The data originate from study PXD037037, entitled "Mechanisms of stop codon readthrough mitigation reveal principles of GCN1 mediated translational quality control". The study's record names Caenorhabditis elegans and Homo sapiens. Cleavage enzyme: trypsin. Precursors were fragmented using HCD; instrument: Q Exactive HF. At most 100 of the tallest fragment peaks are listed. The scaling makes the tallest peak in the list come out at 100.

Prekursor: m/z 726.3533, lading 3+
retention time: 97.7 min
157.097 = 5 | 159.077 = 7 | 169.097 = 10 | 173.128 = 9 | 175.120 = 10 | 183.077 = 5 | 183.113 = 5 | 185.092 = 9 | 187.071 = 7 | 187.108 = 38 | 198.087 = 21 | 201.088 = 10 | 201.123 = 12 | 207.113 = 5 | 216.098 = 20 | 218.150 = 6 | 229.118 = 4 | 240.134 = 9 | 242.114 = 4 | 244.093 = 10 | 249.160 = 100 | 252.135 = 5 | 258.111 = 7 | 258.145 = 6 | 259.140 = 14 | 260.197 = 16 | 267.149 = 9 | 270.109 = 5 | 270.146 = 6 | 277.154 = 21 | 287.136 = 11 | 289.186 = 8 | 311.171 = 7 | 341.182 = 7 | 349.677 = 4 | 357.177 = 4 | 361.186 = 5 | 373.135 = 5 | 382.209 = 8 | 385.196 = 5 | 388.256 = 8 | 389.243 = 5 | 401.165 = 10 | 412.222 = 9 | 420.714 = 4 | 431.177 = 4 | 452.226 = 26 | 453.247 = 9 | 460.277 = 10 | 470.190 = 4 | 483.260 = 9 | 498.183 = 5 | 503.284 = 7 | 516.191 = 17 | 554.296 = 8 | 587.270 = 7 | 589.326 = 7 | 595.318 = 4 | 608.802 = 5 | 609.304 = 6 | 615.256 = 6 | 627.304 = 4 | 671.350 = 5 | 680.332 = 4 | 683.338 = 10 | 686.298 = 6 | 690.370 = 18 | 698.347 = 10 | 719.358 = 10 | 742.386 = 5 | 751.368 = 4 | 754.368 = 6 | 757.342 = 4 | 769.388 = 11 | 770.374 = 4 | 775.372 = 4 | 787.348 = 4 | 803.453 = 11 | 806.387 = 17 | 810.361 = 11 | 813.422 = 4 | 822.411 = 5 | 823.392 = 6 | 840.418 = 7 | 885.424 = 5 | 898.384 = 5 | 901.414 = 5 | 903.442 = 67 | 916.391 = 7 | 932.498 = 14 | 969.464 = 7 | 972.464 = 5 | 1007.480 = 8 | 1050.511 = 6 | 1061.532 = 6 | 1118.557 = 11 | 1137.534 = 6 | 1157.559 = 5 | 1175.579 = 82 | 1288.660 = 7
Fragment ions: y2 at 218.150 | y3 at 289.186 | y4 at 388.256 | y5 at 503.284 | y7 at 719.358 | y8 at 806.387 | y9 at 903.442 | y9++ at 452.226 | y10 at 1050.511 | y11 at 1137.534 | b2 at 159.077 | b3 at 216.098 | b4 at 287.136 | b8 at 627.304 | b9 at 698.347 | b10 at 769.388 | b11 at 840.418 | b12 at 969.464 | y2-NH3 at 201.123 | y9-H2O at 885.424 | y21-H2O++ at 972.464 | b3-H2O at 198.087 | b8-H2O at 609.304 | b9-H2O at 680.332 | b10-H2O at 751.368 | b11-H2O at 822.411 | a4 at 259.140 | APA internal at 240.134 | PAT-H2O internal at 252.135 | PAT internal at 270.146 | APAT internal at 341.182 | DVAA internal at 357.177 | PSTD internal at 401.165 | PATAA internal at 412.222 | TDDV internal at 431.177 | PATAAA internal at 483.260 | PSTDD internal at 516.191
Peptide: ASGAPATAAAAEASFPSTDDVAAK
Conf.: very strong
Formula: C92H145N25O36 | Intensity explained: 38% | Backbone bonds with an ion: 17 of 23 | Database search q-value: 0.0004 | Protein match: Succinate dehydrogenase [ubiquinone] iron-sulfur subunit, mitochondrial (sdhb-1, Q09545) | Protein positions: 22-45 | Protein's organism: Caenorhabditis elegans | Specificity: one end was not made by the enzyme